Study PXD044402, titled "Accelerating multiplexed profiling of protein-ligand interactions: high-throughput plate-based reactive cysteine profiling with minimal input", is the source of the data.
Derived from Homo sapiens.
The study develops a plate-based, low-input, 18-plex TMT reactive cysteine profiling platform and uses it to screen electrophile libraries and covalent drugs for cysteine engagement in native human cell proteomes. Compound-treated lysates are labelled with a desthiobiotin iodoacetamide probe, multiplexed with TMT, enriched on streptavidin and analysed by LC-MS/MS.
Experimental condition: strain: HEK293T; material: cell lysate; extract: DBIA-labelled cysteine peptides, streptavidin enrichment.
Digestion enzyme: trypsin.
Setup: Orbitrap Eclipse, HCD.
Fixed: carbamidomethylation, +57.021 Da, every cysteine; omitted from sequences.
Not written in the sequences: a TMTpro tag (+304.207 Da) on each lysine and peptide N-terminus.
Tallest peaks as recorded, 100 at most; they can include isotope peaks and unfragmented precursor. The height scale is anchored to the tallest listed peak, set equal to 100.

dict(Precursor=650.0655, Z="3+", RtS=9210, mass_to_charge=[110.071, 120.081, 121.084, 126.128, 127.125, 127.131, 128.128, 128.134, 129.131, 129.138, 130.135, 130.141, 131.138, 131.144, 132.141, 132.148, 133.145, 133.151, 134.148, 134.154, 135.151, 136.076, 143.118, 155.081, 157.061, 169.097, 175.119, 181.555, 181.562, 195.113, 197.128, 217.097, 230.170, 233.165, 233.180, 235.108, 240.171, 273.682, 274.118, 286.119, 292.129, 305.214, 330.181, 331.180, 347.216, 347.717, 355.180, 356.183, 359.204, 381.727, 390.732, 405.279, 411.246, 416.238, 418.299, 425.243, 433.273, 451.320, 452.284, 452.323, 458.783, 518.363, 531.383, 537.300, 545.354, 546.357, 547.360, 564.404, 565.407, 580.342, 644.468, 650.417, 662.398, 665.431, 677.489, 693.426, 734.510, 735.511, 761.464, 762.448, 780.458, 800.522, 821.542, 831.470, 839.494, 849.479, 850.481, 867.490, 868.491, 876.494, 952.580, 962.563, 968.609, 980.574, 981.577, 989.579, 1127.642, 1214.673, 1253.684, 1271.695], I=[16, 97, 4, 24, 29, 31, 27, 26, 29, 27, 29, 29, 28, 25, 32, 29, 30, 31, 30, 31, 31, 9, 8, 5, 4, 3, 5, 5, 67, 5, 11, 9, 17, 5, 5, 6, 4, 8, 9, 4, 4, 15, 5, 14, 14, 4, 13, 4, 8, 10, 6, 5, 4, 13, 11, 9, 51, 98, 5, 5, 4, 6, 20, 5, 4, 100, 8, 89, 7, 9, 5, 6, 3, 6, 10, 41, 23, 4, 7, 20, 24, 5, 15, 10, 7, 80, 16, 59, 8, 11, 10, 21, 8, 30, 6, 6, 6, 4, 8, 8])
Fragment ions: 120.08 = imm. F; 121.08 = imm. F+i; 126.13 = reporter; 127.13 = reporter; 127.13 = reporter; 128.13 = reporter; 128.13 = reporter; 129.13 = reporter; 129.14 = reporter; 130.14 = reporter; 130.14 = reporter; 131.14 = reporter; 131.14 = reporter; 132.14 = reporter; 132.15 = reporter; 133.15 = reporter; 133.15 = reporter; 134.15 = reporter; 134.15 = reporter; 135.15 = reporter; 217.10 = int FS-H2O; 235.11 = int FS; 274.12 = int FSG-H2O; 292.13 = int FSG; 305.21 = intact tag; 405.28 = a1; 433.27 = b1; 451.32 = y1; 452.32 = y1+i; 518.36 = a2; 546.36 = b2; 547.36 = b2+i; 564.40 = y2; 565.41 = y2+i; 665.43 = a3; 677.49 = y3; 693.43 = b3; 734.51 = y4; 735.51 = y4+i; 762.45 = b4-H2O; 780.46 = b4; 821.54 = y5; 839.49 = a5; 849.48 = b5-H2O; 850.48 = b5-H2O+i; 867.49 = b5; 868.49 = b5+i; 952.58 = a6; 962.56 = b6-H2O; 968.61 = y6; 980.57 = b6; 981.58 = b6+i; 1127.64 = b7; 1214.67 = b8; 1253.68 = b9-H2O; 1271.70 = b9
Putative peptide: QLFSSLFSGILK, probability 99%
Mods: only the fixed ones | Chemical formula: C80[13C]14H152N16[15N]4O23 | Error: +2.9 ppm | Bonds covered: 11 of 11 | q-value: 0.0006 | Source protein: DNA-dependent protein kinase catalytic subunit (PRKDC, P78527) | Position in protein: 2807-2818 | Protein's organism: Homo sapiens | Observed mass: 1947.175 Da